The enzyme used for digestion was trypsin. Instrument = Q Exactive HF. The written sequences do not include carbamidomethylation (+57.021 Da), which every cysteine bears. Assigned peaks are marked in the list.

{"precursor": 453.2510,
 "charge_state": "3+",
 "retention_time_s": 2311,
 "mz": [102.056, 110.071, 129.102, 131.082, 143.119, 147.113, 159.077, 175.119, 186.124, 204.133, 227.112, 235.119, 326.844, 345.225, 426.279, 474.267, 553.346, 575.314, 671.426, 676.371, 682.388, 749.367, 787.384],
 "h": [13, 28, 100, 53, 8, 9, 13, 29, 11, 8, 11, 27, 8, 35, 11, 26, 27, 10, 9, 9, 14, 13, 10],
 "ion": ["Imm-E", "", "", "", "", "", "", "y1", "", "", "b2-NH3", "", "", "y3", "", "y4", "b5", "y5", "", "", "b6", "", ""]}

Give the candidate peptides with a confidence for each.
SRPLVETTEGIR
Confidence: almost certain